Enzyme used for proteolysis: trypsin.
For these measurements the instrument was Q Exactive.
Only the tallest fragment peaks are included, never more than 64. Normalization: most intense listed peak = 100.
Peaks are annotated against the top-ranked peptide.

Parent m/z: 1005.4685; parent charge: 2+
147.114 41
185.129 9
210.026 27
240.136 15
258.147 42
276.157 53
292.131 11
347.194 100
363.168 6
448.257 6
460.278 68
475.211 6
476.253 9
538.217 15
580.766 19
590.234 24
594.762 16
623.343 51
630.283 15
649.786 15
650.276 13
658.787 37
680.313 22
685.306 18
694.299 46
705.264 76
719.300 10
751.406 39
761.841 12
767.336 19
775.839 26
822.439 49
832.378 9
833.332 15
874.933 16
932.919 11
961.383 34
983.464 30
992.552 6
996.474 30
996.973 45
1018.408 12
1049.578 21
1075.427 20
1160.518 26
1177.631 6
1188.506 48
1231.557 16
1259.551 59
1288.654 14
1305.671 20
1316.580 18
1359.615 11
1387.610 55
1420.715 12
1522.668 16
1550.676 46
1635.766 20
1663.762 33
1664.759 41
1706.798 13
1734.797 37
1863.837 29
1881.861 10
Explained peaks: 147.114: y1 +K; 276.157: y2 +E; 347.194: y3 +A; 460.278: y4 +L; 623.343: y5 +Y; 751.406: y7 +GA; 822.439: y8 +A; 992.552: y10 +GI; 1049.578: y11 +G; 1177.631: y12 +Q; 1305.671: y13 +Q; 1420.715: y14 +D; 874.933: y17++ +GRD; 475.211: b4; 590.234: b5 +D; 705.264: b6 +D; 833.332: b7 +Q; 961.383: b8 +Q; 1018.408: b9 +G; 1075.427: b10 +G; 538.217: b10++; 1188.506: b11 +I; 594.762: b11++; 1259.551: b12 +A; 630.283: b12++; 1316.580: b13 +G; 658.787: b13++; 1387.610: b14 +A; 694.299: b14++; 1550.676: b15 +Y; 775.839: b15++; 1663.762: b16 +L; 832.378: b16++; 1734.797: b17 +A; 1863.837: b18 +E; 258.147: y2-H2O; 1288.654: y13-NH3; 649.786: b13-H2O++; 650.276: b13-NH3++; 685.306: b14-H2O++; 767.336: b15-NH3++; 1160.518: a11; 1231.557: a12; 1359.615: a14; 1522.668: a15; 1635.766: a16; 1706.798: a17; 996.474: precursor-H2O++; 996.973: precursor-NH3++; 185.129: int IA; 292.131: int GAY; 363.168: int AGAY; 1664.759: b16 iso1
Sequence: TC(+57.02)GRDDQQGGIAGAYLAEK, 99%
PTMs: carbamidomethylation on C2; Formula: C82H132N26O31S; Calculated monoisotopic mass: 2008.9273 Da; Mass error: -2.4 ppm; Matched intensity: 90%; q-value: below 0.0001; Residues whose order the peaks leave open: T1-C2, G3-R4